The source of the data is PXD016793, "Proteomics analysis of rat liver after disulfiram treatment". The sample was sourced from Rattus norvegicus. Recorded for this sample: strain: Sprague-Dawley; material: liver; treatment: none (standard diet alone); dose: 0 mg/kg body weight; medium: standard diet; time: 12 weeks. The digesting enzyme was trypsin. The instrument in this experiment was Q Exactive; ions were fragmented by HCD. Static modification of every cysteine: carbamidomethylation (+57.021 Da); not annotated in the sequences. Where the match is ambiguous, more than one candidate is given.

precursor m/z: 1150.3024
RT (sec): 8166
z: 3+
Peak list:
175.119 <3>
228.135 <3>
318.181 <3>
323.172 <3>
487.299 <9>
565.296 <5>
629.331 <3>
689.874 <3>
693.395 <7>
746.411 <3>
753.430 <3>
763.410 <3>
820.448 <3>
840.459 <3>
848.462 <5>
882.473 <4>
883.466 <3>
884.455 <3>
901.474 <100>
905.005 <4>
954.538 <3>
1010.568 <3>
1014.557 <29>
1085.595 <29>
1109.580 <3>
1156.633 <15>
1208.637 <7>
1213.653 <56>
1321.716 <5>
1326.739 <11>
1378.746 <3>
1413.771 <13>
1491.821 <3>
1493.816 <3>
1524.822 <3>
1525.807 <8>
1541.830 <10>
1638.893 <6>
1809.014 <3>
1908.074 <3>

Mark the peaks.
ion	m/z
y8	901.474
y12	1213.653
y10	1085.595
y9	1014.557
y11	1156.633
y14	1413.771
y13	1326.739
y15	1541.830
y4	487.299
b14	1525.807
int. PPQLEK	693.395
b15	1638.893
int. PPQLE	565.296
b16++	848.462
b17++	905.005
b8	882.473
y8-H2O	883.466
b18	1908.074
b14++	763.410
b7	753.430
b17	1809.014
int. PPQ	323.172
y1	175.119
int. VQ	228.135
b3	318.181
y8-NH3	884.455
b9	1010.568
b18++	954.538
int. PTM(+15.99)AVI	629.331

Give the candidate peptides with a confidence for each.
GIFPPQLEKPTM(+15.99)AVIGLVQSLGAAIPTTDLQAR
Reliability: 99%

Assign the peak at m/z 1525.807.
The ion at m/z 1525.807 is b14, corresponding to the first 14 residues (GIFPPQLEKPTMAV), charge 1+.

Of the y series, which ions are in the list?
y1, y4, y8, y9, y10, y11, y12, y13, y14 and y15.